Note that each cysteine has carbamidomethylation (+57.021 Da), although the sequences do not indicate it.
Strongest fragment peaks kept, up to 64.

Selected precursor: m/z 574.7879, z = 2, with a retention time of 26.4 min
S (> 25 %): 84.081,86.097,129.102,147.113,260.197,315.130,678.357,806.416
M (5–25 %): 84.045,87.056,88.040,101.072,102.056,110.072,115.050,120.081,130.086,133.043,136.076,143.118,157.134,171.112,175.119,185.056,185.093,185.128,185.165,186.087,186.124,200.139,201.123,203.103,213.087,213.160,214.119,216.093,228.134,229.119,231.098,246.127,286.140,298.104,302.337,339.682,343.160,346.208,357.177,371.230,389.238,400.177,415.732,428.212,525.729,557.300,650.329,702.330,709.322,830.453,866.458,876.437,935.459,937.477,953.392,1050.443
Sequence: (carb)-AVEGAPAAYTR (prob. 85%)
Bond coverage: 5 of 10
Order taken from the database: G4-A5, P6-T10
Identified fragments:
- 84.05: imm(E-H2O)
- 87.06: a(1)
- 102.06: imm(E)
- 115.05: b(1)
- 136.08: imm(Y)
- 175.12: y(1)
- 186.12: a(2)
- 214.12: b(2)
- 286.14: VEG internal
- 339.68: y(6)++
- 343.16: b(3)
- 357.18: VEGA internal
- 678.36: y(6)
- 806.42: y(8)
- 935.46: y(9)

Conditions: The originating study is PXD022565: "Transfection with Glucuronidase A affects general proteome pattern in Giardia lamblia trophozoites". The biological source of the sample is Giardia duodenalis assemblage B. Sample conditions: strain: WBC6; material: trophozoites; genotype: wild type (untransfected); medium: modified TYI-S-33. The peptides come from proteins digested with trypsin. The mass spectrometer used was Q Exactive HF, with HCD as the fragmentation method.